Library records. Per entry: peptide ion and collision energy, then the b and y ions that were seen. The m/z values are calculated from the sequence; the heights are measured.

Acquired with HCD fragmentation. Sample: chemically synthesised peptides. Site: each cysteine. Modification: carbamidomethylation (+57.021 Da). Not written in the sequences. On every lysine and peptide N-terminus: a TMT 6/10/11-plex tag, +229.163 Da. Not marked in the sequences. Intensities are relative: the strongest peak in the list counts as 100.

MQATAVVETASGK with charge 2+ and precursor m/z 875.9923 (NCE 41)
* 361.211=82 b1
* 376.276=63 y1
* 433.297=44 y2
* 489.269=99 b2
* 520.329=38 y3
* 560.306=53 b3
* 591.366=23 y4
* 661.354=82 b4
* 692.414=34 y5
* 732.391=100 b5
* 821.457=24 y6
* 831.460=63 b6
* 920.525=26 y7
* 930.528=22 b7
* 1019.593=8 y8
* 1059.571=17 b8
* 1090.631=7 y9
* 1160.618=7 b9
* 1191.678=7 y10
* 1262.715=3 y11

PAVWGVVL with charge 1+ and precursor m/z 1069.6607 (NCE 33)
* 231.170=1 y2
* 327.223=1 b1
* 398.260=63 b2
* 497.328=100 b3
* 683.408=40 b4
* 740.429=61 b5
* 839.498=63 b6
* 938.566=33 b7

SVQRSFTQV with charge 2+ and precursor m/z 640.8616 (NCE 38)
* 246.145=25 y2
* 317.202=50 b1
* 347.193=12 y3
* 350.719=62 b4^2+
* 394.235=25 b5^2+
* 416.271=50 b2
* 467.769=12 b6^2+
* 518.293=38 b7^2+
* 544.329=38 b3
* 582.322=100 b8^2+
* 865.453=25 y7
* 964.521=25 y8

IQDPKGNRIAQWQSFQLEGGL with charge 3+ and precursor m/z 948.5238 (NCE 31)
* 132.102=9 y1
* 189.123=8 y2
* 246.145=7 y3
* 343.254=7 b1
* 375.187=6 y4
* 471.313=3 b2
* 488.271=5 y5
* 586.340=100 b3
* 616.330=2 y6
* 684.412=4 b8^2+
* 776.472=5 b10^2+
* 840.501=14 b11^2+
* 933.541=14 b12^2+
* 997.570=19 b13^2+
* 1041.086=14 b14^2+
* 1114.621=16 b15^2+
* 1129.616=34 y18^2+
* 1178.650=28 b16^2+
* 1235.192=10 b17^2+
* 1251.159=4 y20^2+

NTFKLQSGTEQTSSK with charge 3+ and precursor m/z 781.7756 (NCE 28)
* 344.213=25 b1
* 376.276=50 y1
* 463.308=25 y2
* 475.297=25 b4^2+
* 531.839=25 b5^2+
* 550.340=75 y3
* 595.869=100 b6^2+
* 639.385=50 b7^2+
* 651.387=75 y4
* 667.895=25 b8^2+
* 718.419=50 b9^2+
* 779.446=50 y5
* 782.940=100 b10^2+
* 846.970=75 b11^2+
* 897.494=50 b12^2+
* 1066.558=25 y8
* 1153.590=25 y9

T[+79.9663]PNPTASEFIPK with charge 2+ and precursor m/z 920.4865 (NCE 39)
* 376.276=12 y1
* 411.184=19 b1
* 473.328=100 y2
* 586.413=6 y3
* 622.280=4 b3
* 733.481=3 y4
* 862.524=1 y5
* 949.556=3 y6
* 1020.593=2 y7
* 1218.693=2 y9
* 1429.789=1 y11

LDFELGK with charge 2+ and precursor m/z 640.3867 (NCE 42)
* 343.254=33 b1
* 376.276=23 y1
* 433.297=53 y2
* 458.281=100 b2
* 546.381=43 y3
* 605.350=21 b3
* 675.424=15 y4
* 734.392=56 b4
* 822.492=31 y5
* 847.476=15 b5
* 904.498=6 b6
* 937.519=17 y6

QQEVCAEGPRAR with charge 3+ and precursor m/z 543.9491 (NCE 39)
* 175.119=27 y1
* 246.156=7 y2
* 278.669=100 y5^2+
* 358.229=20 b1
* 486.287=27 b2
* 508.259=13 y9^2+
* 556.331=13 y5
* 615.330=53 b3
* 636.809=7 y11^2+
* 692.846=7 b10^2+
* 714.398=27 b4
* 728.364=7 b11^2+

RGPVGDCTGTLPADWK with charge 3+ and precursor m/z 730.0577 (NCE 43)
* 193.639=1 b1^2+
* 320.211=3 b4^2+
* 348.721=3 b5^2+
* 376.276=66 y1
* 386.271=15 b1
* 406.235=100 b6^2+
* 423.240=4 y5^2+
* 443.293=4 b2
* 486.250=14 b7^2+
* 536.774=10 b8^2+
* 562.355=90 y2
* 565.285=26 b9^2+
* 615.809=10 b10^2+
* 639.414=2 b4
* 672.351=1 b11^2+
* 677.382=26 y3
* 689.355=2 y10^2+
* 696.435=3 b5
* 748.419=23 y4
* 811.462=22 b6
* 845.472=31 y5
* 971.493=1 b7
* 1072.541=1 b8
* 1129.562=4 b9
* 1230.610=2 b10

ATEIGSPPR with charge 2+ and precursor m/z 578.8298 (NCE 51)
* 175.119=95 y1
* 272.172=12 y2
* 301.207=35 b1
* 369.224=25 y3
* 402.255=28 b2
* 456.257=4 y4
* 513.278=27 y5
* 531.298=100 b3
* 626.362=11 y6
* 644.382=19 b4
* 701.403=35 b5
* 788.435=7 b6